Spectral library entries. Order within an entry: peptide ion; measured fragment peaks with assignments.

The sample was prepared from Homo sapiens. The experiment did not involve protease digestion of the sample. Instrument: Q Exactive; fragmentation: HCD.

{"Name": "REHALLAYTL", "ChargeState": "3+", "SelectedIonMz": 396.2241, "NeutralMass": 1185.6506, "peaks": [[84.045, 5, "imm E-H2O"], [84.081, 12], [85.065, 3], [86.097, 100, "imm L/I"], [87.045, 6], [89.060, 7], [91.055, 3], [102.055, 5, "imm E"], [102.092, 4], [104.071, 25], [107.050, 4], [110.072, 5, "imm H"], [113.060, 9], [119.049, 3], [120.081, 9], [122.081, 12], [123.117, 18], [129.102, 11], [131.070, 3], [132.102, 45, "y1"], [133.086, 5], [136.076, 56, "imm Y"], [141.054, 3], [143.094, 12], [147.102, 4], [159.076, 3], [184.134, 4], [193.139, 18], [195.077, 2], [198.112, 2], [202.107, 17], [212.109, 3, "b3^2"], [215.139, 4, "y2-H2O"], [233.150, 8, "y2"], [245.150, 2], [247.627, 6, "b4^2"], [250.155, 4], [260.197, 3], [261.497, 2], [265.119, 3, "int YT"], [275.127, 8], [275.162, 4], [277.130, 2], [284.188, 5], [284.680, 3], [290.172, 8], [304.169, 24, "b5^2"], [314.148, 8], [346.713, 8], [360.711, 37, "b6^2"], [378.188, 3], [384.735, 3], [385.220, 4], [416.228, 2], [423.210, 5, "b3"], [484.288, 8], [494.248, 11, "b4"], [607.332, 22, "b5"], [692.421, 3, "a6"], [696.367, 25], [720.415, 12, "b6"], [763.459, 6, "a7"], [791.452, 34, "b7"], [954.516, 5, "b8"]]}
Reliability: very high, 99%

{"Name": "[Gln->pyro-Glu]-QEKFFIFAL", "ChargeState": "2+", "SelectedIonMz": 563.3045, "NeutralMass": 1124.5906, "peaks": [[81.071, 5], [83.050, 6], [84.082, 7, "imm K-NH3"], [86.097, 57, "imm L/I"], [87.045, 20], [89.060, 98], [97.065, 9], [99.045, 6], [101.060, 5], [102.068, 6], [104.071, 26], [107.086, 9], [109.065, 6], [111.044, 5], [113.060, 9], [119.049, 36], [120.081, 43, "imm F"], [121.065, 6], [121.102, 6], [122.081, 19], [123.081, 6], [123.117, 15], [124.081, 5], [124.113, 5], [125.096, 8], [127.039, 8], [129.055, 7], [129.103, 7], [131.070, 20], [132.102, 31, "y1"], [133.065, 6], [133.086, 100], [135.081, 5], [143.107, 5], [146.094, 5], [147.081, 11], [147.101, 14], [149.081, 8], [149.096, 7], [155.099, 6], [165.091, 5], [167.107, 27], [175.097, 5], [177.112, 43], [185.117, 6], [191.106, 5], [199.126, 7], [202.108, 5], [203.140, 16, "y2"], [214.107, 11], [219.113, 8], [221.138, 11], [228.123, 4], [260.222, 37], [302.233, 5], [303.236, 6], [350.206, 4, "y3"], [371.123, 4], [516.245, 9, "b4"], [642.465, 6], [663.315, 8, "b5"], [748.400, 5, "a6"], [776.393, 15, "b6"], [923.464, 9, "b7"]]}
Reliability: high, 90%
Competing matches: EIMFAALFAI, very low, 10%

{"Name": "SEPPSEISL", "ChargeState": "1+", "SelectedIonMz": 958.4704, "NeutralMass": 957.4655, "peaks": [[70.066, 8, "imm P"], [72.081, 5], [73.066, 24], [75.045, 7], [82.490, 3], [84.081, 4], [86.097, 10, "imm L/I"], [113.060, 3], [120.081, 3], [122.081, 20], [129.102, 7], [131.070, 7], [147.102, 56], [149.081, 6], [159.117, 3], [169.134, 3], [187.071, 2], [197.129, 6], [203.127, 3], [215.143, 6], [217.082, 7, "b2"], [229.155, 4], [233.153, 13], [243.133, 4], [282.145, 3, "int PPS"], [313.151, 5], [314.135, 3, "b3"], [328.224, 3], [330.170, 2], [354.227, 19], [385.245, 6], [398.239, 3], [400.182, 3], [411.187, 9, "b4"], [425.277, 26], [426.232, 6], [496.309, 3], [497.318, 5], [513.269, 9], [515.286, 3], [524.273, 9, "int PPSEI"], [568.315, 9], [568.814, 6], [581.224, 3], [609.246, 3, "b6-H2O"], [611.302, 5, "int PPSEIS"], [612.336, 3], [613.344, 3], [616.253, 4], [627.256, 9, "b6"], [645.345, 3, "y6"], [655.879, 3], [694.301, 5], [711.324, 7], [712.315, 11], [722.333, 5, "b7-H2O"], [724.396, 3], [729.340, 14], [740.345, 18, "b7"], [742.398, 100, "y7"], [809.373, 3, "b8-H2O"], [827.370, 7, "b8"], [941.487, 5], [969.536, 3]]}
Reliability: very high, 99%

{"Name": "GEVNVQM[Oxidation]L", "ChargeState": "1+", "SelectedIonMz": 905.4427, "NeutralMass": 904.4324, "peaks": [[70.066, 8], [72.082, 26, "imm V"], [73.065, 9], [84.081, 18], [86.097, 27, "imm L/I"], [97.073, 7], [101.071, 9, "imm Q"], [104.071, 8], [122.081, 11], [129.103, 19], [132.102, 7, "y1"], [147.102, 20], [186.123, 18, "int VN-CO"], [187.071, 13, "b2"], [214.118, 38, "int VN"], [215.140, 7, "y2-CH4SO"], [228.135, 13, "int VQ"], [231.171, 8], [233.150, 7], [259.075, 54], [276.101, 17, "int QM[Oxidation]"], [279.137, 54, "y2"], [286.140, 19, "b3"], [313.187, 12, "int VNV"], [326.171, 9], [340.188, 7], [342.177, 19, "int NVQ"], [355.162, 7], [372.153, 9], [375.170, 11, "int VQM[Oxidation]"], [383.154, 13, "b4-NH3"], [389.185, 90, "y3-H2O"], [390.169, 74], [400.183, 48, "b4"], [407.196, 100, "y3"], [441.247, 9, "int VNVQ"], [454.229, 27], [471.262, 24], [482.225, 42, "b5-NH3"], [489.214, 11, "int NVQM[Oxidation]"], [499.251, 58, "b5"], [506.264, 26, "y4"], [528.242, 7], [539.805, 15], [540.310, 9], [585.821, 15], [586.325, 11], [591.289, 10], [603.280, 8, "y5-NH3"], [609.298, 9, "b6-H2O"], [610.282, 31, "b6-NH3"], [615.357, 9], [620.308, 17, "y5"], [627.313, 20, "b6"], [672.373, 7], [710.345, 9, "b7-CH4SO"], [728.447, 8], [757.315, 17, "b7-NH3"], [774.343, 17, "b7"], [824.419, 8], [840.493, 23], [841.455, 16], [887.437, 7, "precursor-H2O"], [888.425, 10]]}
Reliability: very high, 99%

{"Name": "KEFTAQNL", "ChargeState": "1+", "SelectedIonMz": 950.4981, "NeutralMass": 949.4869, "peaks": [[70.066, 24], [72.082, 13], [73.066, 13], [84.081, 66, "imm K-NH3"], [86.097, 30, "imm L/I"], [101.071, 18, "imm Q"], [105.604, 19], [105.613, 28], [110.072, 18], [120.081, 13, "imm F"], [122.081, 16], [129.103, 39], [132.102, 18, "y1"], [136.075, 25], [145.050, 20], [147.102, 43], [183.065, 13], [217.083, 10], [219.085, 11], [240.134, 13], [244.093, 12], [258.146, 18, "b2"], [291.144, 12], [301.151, 12, "int TAQ"], [329.183, 13], [347.172, 12], [356.194, 10, "y3-H2O"], [357.178, 16], [360.158, 11], [374.204, 13, "y3"], [405.213, 23, "b3"], [448.220, 15, "int FTAQ"], [449.205, 7, "int EFTA"], [488.250, 23, "b4-H2O"], [506.260, 34, "b4"], [521.314, 7], [546.289, 15, "y5"], [549.308, 13], [559.291, 32, "b5-H2O"], [561.262, 11], [562.267, 13], [577.300, 84, "b5"], [594.326, 12], [608.271, 11], [660.328, 18], [670.317, 12], [687.345, 22, "b6-H2O"], [688.329, 23, "b6-NH3"], [693.355, 35, "y6"], [705.357, 74, "b6"], [749.433, 13], [779.330, 6], [802.372, 26, "b7-NH3"], [819.398, 48, "b7"], [837.408, 27], [885.483, 16], [886.473, 22], [888.466, 6], [905.480, 15], [915.451, 11], [931.587, 25], [932.479, 42, "precursor-H2O"], [933.468, 100, "precursor-NH3"], [988.510, 34]]}
Reliability: very high, 99%

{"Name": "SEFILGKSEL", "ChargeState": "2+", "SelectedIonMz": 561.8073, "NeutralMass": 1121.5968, "peaks": [[84.045, 4, "imm E-H2O"], [84.081, 11, "imm K-NH3"], [86.097, 57, "imm L/I"], [89.060, 3], [102.055, 6, "imm E"], [103.039, 3], [104.071, 4], [110.072, 7], [120.081, 44, "imm F"], [122.081, 3], [123.117, 12], [126.055, 3], [129.102, 31], [132.102, 24, "y1"], [133.086, 3], [136.076, 12], [147.102, 7], [154.050, 7], [171.076, 8], [173.092, 4], [173.128, 3], [186.124, 16, "int GK"], [189.087, 37, "a2"], [201.086, 3], [201.124, 4], [202.107, 3], [215.139, 7], [217.082, 71, "b2"], [219.134, 11], [233.166, 25, "int FI-CO"], [241.144, 3], [243.134, 11, "y2-H2O"], [261.161, 12, "int FI"], [265.118, 8], [277.118, 3, "int EF"], [293.113, 9], [299.208, 10, "int LGK"], [314.161, 4], [316.186, 3], [319.128, 4], [321.129, 6], [330.164, 3, "y3-H2O"], [346.140, 3, "b3-H2O"], [361.160, 100], [364.150, 50, "b3"], [386.240, 7, "int LGKS"], [387.177, 5], [402.200, 6, "int GKSE"], [412.293, 3, "int ILGK"], [443.242, 3], [449.243, 6, "a4"], [461.303, 3], [476.275, 8, "y4"], [477.231, 10, "b4"], [497.272, 4], [511.713, 4], [515.283, 13, "y5-H2O"], [533.293, 43, "y5"], [628.367, 8, "y6-H2O"], [646.377, 58, "y6"], [759.459, 17, "y7"], [775.426, 3], [906.532, 15, "y8"], [991.508, 4, "b9"]]}
Reliability: very high, 99%